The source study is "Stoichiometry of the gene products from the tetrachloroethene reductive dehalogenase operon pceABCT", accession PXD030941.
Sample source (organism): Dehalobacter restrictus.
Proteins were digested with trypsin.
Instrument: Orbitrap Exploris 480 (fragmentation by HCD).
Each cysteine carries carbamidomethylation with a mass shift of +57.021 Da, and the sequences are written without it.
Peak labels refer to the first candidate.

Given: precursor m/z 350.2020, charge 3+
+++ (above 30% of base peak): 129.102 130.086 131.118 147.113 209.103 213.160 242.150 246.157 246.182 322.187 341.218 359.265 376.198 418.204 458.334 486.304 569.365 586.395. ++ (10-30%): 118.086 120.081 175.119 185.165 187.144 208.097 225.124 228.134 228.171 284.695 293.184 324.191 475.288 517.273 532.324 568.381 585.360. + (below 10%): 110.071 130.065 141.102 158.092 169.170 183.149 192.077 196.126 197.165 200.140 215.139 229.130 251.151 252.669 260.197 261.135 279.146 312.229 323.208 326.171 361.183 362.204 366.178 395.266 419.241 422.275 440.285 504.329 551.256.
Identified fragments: y1 +R (175.12); y2 +A (246.16); y3 +D (361.18); y4 +G (418.20); y5 +V (517.27); b2 +AH (209.10); b3 +I (322.19); b4 +P (419.24); b5 +I (532.32); y1-NH3 (158.09); y2-NH3 (229.13); a5 (504.33); Imm-H (110.07)
Best match: AHIPIVGDAR
Match confidence: 99%
PTMs: none; Theoretical neutral mass: 1047.5825 Da; Share of listed intensity explained: 22%; Backbone bonds with an ion: 8 of 9; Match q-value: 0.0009; Order not shown by the fragments: A1-H2